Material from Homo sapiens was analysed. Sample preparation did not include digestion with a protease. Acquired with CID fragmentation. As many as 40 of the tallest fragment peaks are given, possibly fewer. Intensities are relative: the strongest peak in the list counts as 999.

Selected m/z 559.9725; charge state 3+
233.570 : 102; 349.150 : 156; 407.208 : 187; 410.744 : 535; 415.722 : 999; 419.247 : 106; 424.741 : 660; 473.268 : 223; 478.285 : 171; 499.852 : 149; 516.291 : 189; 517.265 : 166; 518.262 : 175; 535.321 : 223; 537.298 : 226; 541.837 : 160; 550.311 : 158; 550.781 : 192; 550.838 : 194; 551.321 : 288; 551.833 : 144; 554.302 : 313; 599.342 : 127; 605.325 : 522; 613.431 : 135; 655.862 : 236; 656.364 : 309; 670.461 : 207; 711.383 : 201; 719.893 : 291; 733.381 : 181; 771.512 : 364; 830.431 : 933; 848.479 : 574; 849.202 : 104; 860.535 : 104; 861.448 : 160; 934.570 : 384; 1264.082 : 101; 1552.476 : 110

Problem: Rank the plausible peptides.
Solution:
1) [Gln->pyro-Glu]-QKQNRPIPQWIRM: confident, 99%

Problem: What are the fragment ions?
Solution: 415.722 [y6 2+], 830.431 [y6], 424.741 [b7 2+], 848.479 [b7], 605.325 [y4], 554.302 [p-NH3 3+], 656.364 [y10 2+ isotope], 719.893 [y11 2+], 655.862 [y10 2+], 537.298 [b9 2+], 473.268 [b8 2+], 711.383 [y11-NH3 2+], 407.208 [y6-NH3 2+], 733.381 [y5], 419.247 [y3]

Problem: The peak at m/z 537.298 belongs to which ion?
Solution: Ion b9 2+ is the peak at m/z 537.298: the first 9 residues (QKQNRPIPQ), charge 2+.

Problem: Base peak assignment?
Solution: Ion: y6 2+. m/z: 415.722. Corresponds to the last 6 residues (PQWIRM), charge 2+.

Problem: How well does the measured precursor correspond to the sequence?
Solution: +1.4 ppm, based on a calculated m/z of 559.9717.